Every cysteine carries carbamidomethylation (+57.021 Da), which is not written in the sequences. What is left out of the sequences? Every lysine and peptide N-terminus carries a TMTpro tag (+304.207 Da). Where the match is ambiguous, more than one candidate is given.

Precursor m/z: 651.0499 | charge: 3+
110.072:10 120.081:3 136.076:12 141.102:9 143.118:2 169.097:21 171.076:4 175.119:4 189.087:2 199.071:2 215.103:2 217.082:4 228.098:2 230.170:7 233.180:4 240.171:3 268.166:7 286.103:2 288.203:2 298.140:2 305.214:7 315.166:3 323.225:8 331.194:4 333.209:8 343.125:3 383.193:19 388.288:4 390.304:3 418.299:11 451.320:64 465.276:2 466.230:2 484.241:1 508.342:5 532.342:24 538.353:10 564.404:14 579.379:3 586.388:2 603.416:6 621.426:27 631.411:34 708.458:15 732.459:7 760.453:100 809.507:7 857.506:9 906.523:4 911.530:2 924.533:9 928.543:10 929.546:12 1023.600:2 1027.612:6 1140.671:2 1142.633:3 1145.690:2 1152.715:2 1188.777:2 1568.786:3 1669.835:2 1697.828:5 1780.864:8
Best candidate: LNVEPAVDTSGIK
Assignment confidence: 99%
Modified residues: only the fixed ones
Elemental formula: C74[13C]14H149N17[15N]4O27
Explained intensity: 75%
Cleavages seen: 12 of 12
Measured neutral mass: 1950.128 Da
Fragment matches: internal PA-CO 141.102, internal PA 169.097, internal TS-H2O 171.076, internal TS 189.087, internal DT-H2O 199.071, internal VD 215.103, internal DT 217.082, internal PAV 268.166, internal EPA 298.140, cleaved tag 305.214, internal PAVD 383.193, a1 390.304, b1 418.299, y1 451.320, internal PAVDT 484.241, b2 532.342, y2 564.404, a3 603.416, y3 621.426, b3 631.411, y4 708.458, a4 732.459, b4 760.453, y5 809.507, b5 857.506, y6-H2O 906.523, y6 924.533, b6 928.543, y7 1023.600, b7 1027.612, b8 1142.633

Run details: The origin of the sample is Python bivittatus. Conditions of this sample: material: heart ventricle tissue; mixed: pooled feeding timepoints (TMT multiplex). The protease used was trypsin. Note that the instrument was Q Exactive HF-X. Where isotope peaks gave a fragment's charge, it was converted to its singly charged m/z.